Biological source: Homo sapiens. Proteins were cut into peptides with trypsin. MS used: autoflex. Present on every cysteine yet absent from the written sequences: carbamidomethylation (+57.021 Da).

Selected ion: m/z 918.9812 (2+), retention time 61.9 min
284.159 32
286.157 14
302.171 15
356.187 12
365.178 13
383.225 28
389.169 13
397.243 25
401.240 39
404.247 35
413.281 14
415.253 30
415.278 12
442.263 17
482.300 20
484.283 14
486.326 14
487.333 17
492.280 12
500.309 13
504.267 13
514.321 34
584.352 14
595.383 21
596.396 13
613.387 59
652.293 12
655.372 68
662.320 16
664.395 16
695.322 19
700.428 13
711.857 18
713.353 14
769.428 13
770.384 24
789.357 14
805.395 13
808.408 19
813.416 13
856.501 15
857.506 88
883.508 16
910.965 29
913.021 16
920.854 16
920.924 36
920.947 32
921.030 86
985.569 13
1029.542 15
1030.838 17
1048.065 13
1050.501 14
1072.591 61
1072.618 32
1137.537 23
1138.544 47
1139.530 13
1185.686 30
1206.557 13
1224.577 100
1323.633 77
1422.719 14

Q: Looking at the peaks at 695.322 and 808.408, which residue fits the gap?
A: That is a gap of 113.086, so it matches leucine or isoleucine (L/I) (residue mass 113.084).

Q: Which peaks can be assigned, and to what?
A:
y4: 404.247
y6: 695.322
y7: 808.408
y9: 1050.501
y10: 1137.537
y11: 1224.577
y12: 1323.633
y12++: 662.320
y13: 1422.719
y13++: 711.857
b3: 302.171
b4: 415.253
b5: 514.321
b6: 613.387
b7: 700.428
b10: 1029.542
y11-H2O: 1206.557
b3-H2O: 284.159
b4-H2O: 397.243
b6-H2O: 595.383
a5: 486.326
int. TSLV: 401.240

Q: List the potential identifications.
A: ITSLVVSSNQLCMSLGK, probability 0.99

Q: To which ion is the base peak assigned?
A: For m/z 1224.577, the assignment is y11: the last 11 residues (SSNQLCMSLGK), charge 1+.

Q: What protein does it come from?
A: Vacuolar protein sorting-associated protein 18 homolog (VPS18, Q9P253), residues 57 to 73.

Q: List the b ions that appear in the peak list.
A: b3, b4, b5, b6, b7 and b10.

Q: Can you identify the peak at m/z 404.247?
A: m/z 404.247 = y4; the last 4 residues (SLGK), charge 1+.